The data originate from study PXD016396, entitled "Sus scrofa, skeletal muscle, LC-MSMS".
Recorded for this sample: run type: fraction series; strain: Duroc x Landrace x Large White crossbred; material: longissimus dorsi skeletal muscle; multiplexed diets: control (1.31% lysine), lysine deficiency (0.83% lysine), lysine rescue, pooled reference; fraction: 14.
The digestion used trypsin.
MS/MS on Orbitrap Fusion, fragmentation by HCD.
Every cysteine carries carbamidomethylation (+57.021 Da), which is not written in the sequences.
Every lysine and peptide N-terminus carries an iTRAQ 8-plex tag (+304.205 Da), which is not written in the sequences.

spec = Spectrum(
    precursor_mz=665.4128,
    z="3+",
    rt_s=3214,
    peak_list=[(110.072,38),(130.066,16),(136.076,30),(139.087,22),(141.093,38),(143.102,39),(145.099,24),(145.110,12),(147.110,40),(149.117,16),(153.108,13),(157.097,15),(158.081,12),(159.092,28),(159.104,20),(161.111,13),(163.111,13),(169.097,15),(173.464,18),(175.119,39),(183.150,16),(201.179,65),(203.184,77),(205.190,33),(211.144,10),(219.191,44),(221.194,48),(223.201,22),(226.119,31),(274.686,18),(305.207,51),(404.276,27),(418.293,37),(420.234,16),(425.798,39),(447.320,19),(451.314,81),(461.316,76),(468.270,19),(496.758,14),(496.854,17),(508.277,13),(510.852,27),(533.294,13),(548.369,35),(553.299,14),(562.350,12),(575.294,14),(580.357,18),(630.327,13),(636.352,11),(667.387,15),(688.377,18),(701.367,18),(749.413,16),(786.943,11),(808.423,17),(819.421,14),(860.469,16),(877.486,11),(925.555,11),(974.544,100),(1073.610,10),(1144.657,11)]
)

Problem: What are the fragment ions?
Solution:
y1: 175.119
y5: 636.352
y7: 877.486
y8: 974.544
y9: 1073.610
y10: 1144.657
b1: 418.293
b2^2: 425.798
b3^2: 461.316
b4^2: 510.852
y7-NH3: 860.469
Imm-Y: 136.076

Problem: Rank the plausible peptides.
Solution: IKAVPQLQGYLR
Confidence in the match: 0.99
Alternative assignments: -

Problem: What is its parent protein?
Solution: Large ribosomal subunit protein eL6 (RPL6, Q2YGT9), residues 257 to 268.

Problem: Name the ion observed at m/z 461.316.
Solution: m/z 461.316, ion b3^2, the first 3 residues (IKA), charge 2+.

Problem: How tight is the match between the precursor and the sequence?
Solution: The m/z calculates to 665.4172, so the error is -6.6 ppm.

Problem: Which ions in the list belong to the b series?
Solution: b1, b2, b3 and b4.